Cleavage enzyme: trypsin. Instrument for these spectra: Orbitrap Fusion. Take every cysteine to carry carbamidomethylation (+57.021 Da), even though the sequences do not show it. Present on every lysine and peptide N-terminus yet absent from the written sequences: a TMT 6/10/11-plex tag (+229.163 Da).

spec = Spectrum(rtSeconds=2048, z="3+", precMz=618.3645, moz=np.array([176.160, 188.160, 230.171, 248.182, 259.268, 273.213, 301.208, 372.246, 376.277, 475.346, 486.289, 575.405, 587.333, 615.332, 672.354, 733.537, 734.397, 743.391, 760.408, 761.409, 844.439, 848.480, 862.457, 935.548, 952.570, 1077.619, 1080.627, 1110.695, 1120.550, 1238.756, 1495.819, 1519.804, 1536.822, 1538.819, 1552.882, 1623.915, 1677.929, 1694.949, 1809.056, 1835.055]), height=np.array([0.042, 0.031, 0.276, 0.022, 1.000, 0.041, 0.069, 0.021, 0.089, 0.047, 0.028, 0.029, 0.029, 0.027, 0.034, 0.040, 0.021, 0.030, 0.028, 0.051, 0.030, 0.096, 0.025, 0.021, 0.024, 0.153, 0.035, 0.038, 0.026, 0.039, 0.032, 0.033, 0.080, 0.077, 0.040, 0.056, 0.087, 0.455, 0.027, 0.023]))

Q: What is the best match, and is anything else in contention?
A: AANEGATFEKK (prob. 99%)

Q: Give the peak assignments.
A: y1+ (376.277); y2+ (733.537); y5+ (1110.695); y7+ (1238.756); y10+ (1552.882); b1+ (301.208); b2+ (372.246); b3+ (486.289); b4+ (615.332); b5+ (672.354); b6+ (743.391); b7+ (844.439); b9+ (1120.550); a1+ (273.213); a4+ (587.333); tag ion (230.171)

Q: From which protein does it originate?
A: GTP pyrophosphokinase (relA, O54408), residues 351 to 361.

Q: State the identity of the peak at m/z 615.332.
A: You are looking at b4+ at m/z 615.332, which corresponds to the first 4 residues (AANE), charge 1+.

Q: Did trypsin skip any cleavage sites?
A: Uncut after K10; total 1.